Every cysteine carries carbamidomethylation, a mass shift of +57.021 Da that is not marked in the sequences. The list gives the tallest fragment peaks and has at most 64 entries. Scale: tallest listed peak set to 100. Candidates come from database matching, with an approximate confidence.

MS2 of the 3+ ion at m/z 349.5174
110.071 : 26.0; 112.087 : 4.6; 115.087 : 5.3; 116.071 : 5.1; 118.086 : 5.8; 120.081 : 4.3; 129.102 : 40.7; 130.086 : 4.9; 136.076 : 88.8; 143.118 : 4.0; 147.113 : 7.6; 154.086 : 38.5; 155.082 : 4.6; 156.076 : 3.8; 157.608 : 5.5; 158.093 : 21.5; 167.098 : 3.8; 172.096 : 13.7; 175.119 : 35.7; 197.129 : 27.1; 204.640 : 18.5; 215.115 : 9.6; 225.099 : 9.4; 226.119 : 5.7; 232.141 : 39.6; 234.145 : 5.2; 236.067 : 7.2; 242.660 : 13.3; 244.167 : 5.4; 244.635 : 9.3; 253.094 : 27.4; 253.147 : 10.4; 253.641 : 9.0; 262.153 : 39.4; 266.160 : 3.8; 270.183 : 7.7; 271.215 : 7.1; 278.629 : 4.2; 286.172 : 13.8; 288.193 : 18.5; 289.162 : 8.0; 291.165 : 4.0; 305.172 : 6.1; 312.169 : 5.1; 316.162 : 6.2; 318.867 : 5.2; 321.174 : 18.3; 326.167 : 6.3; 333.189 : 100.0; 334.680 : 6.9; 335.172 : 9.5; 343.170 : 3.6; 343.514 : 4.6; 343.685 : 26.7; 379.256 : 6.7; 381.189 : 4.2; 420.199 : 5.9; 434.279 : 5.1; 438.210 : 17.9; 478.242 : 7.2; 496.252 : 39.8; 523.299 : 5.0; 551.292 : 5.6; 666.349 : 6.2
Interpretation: DHKGLYTGR
Est. probability: 99%
Elemental formula: C45H71N15O14
Mass error: -0.1 ppm
Matched intensity: 51%
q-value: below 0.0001
Protein: Laminin subunit alpha-3 (LAMA3, Q16787)
Measured neutral mass: 1045.530 Da
Fragment matches:
y3	333.189
immonium Y	136.076
y4	496.252
y2	232.141
y1	175.119
b2	253.094
immonium H	110.071
y1-NH3	158.093
b4	438.210
y2-NH3	215.115
a2	225.099
y4-H2O	478.242
y3-NH3	316.162
y5++	305.172
b4-H2O	420.199
b5	551.292
a5	523.299
immonium R-NH3	112.087
parent-H2O+++	343.514
b3	381.189
y3++	167.098
HK internal	266.160

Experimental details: Organism of origin: Homo sapiens. The study asks how the expression level of the dominant keratin 14 R125P mutation, which causes epidermolysis bullosa simplex, reshapes the adhesome and matrisome. Integrin adhesion complexes were isolated from isogenic human keratinocyte lines expressing defined ratios of wild-type and mutant K14 and quantified by label-free spectral-count proteomics. The sample: material: integrin adhesion complexes from keratinocytes; time: 72 h culture; extract: DTBP-crosslinked integrin adhesion complex isolation, in-gel trypsin digestion. Protease for the digest: trypsin. The mass spectrometer was Q Exactive HF.